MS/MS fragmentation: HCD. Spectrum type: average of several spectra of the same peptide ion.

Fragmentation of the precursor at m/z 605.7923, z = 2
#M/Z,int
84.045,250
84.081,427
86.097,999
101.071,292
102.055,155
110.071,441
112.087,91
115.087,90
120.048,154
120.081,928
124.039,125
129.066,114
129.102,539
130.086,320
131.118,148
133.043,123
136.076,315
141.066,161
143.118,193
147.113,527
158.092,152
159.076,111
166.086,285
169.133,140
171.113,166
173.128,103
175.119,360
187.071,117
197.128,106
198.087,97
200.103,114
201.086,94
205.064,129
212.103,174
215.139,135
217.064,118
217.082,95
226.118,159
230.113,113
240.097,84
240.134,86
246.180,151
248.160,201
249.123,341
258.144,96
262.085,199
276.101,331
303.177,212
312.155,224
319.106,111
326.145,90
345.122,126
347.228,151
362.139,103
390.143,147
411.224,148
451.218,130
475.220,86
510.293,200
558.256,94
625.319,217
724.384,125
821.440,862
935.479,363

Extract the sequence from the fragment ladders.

Since the precursor at m/z 605.7923 has charge 2+, its neutral mass is 1209.570 Da.

y ladder (C-terminus first), start = water + proton (19.018):
y1 147.113: +128.095 = K
y2 246.180: +99.067 = V
y3 347.228: +101.048 = T
y4 510.293: +163.065 = Y
y5 625.319: +115.026 = D
y6 724.384: +99.065 = V
y7 821.440: +97.056 = P
y8 935.479: +114.039 = N
Intact peptide (MH+) less the final y ion: 275.10 = maybe M(+15.99) + Q; order not shown

b series read N-terminus first; origin at a proton (1.007):
b 129.066: +128.059 = maybe Q, or A + G; order not shown
b 276.101: +147.035 = M(+15.99)
b 390.143: +114.042 = N

Reading, N- to C-terminus: <gap 128.059>M[+15.9949]NPVDYTVK (unresolved stretches are given as masses).

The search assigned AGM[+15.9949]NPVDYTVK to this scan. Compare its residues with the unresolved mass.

AG weighs 128.059, for the gap of 128.059.
Peptide mass: 1209.570 Da (calculated).

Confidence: very high, 99%
Ions assigned: y1 +K (147.113), y2 +V (246.180), y3 +T (347.228), y4 +Y (510.293), y5 +D (625.319), y6 +V (724.384), y7 +P (821.440), y7++ (411.224), y8 +N (935.479), b2 +AG (129.066), b3 +M[+15.9949] (276.101), b4 +N (390.143), y1-H2O (129.102), y1-NH3 (130.086), b3-CH4SO (212.103), b4-CH4SO (326.145), a2 (101.071), int(PVD) (312.155), int(GM[+15.9949]N) (319.106), int(PVDY) (475.220), imm. K-NH3 (84.081), imm. Y (136.076)